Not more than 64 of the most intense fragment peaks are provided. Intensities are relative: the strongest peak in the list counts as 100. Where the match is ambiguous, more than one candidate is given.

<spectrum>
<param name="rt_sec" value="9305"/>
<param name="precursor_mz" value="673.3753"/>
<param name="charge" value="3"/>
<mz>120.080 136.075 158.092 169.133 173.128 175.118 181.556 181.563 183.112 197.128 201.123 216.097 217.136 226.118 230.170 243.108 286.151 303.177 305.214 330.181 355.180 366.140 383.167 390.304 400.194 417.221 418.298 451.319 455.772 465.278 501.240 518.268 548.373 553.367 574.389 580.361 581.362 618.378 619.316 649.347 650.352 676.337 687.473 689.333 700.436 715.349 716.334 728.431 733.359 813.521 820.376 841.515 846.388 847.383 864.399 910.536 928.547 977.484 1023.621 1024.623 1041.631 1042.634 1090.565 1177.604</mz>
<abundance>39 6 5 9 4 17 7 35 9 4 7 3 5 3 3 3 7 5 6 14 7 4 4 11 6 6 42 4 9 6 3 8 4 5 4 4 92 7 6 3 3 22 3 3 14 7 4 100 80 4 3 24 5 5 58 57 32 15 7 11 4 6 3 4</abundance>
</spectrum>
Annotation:
| m/z | ion |
|---|---|
| 728.431 | b3 |
| 581.362 | b2 |
| 733.359 | y7 |
| 864.399 | y8 |
| 910.536 | b5-H2O |
| 418.298 | b1 |
| 120.080 | immonium F |
| 928.547 | b5 |
| 841.515 | b4 |
| 676.337 | y6 |
| 175.118 | y1 |
| 977.484 | y9 |
| 700.436 | a3 |
| 390.304 | a1 |
| 183.112 | internal-IS-H2O |
| 518.268 | y4 |
| 1023.621 | b6-H2O |
| 286.151 | y2-NH3 |
| 201.123 | internal-IS |
| 715.349 | y7-H2O |
| 619.316 | y5 |
| 305.214 | intact tag |
| 400.194 | y3-NH3 |
| 136.075 | immonium Y |
| 417.221 | y3 |
| 553.367 | a2 |
| 303.177 | y2 |
| 158.092 | y1-NH3 |
| 846.388 | y8-H2O |
| 1041.631 | b6 |
| 173.128 | internal-IS-CO |
| 1177.604 | y11 |
| 813.521 | a4 |
| 716.334 | y7-NH3 |
| 243.108 | internal-NQ |
| 216.097 | internal-TN |
| 1090.565 | y10 |
| 501.240 | y4-NH3 |
Sequence: [TMTpro]-LYFISLLMGGTTNQR
P(correct): 0.99
Precursor mass error: +2.4 ppm; Cleavages seen: 14 of 14; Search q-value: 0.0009; Measured neutral mass: 2017.104 Da

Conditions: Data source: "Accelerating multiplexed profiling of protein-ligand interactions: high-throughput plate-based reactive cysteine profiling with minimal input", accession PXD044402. The origin of the sample is Homo sapiens. Experimental condition: strain: HEK293T; material: cell lysate; extract: DBIA-labelled cysteine peptides, streptavidin enrichment. Proteolysis: trypsin. Spectra from Orbitrap Eclipse, fragmentation method HCD.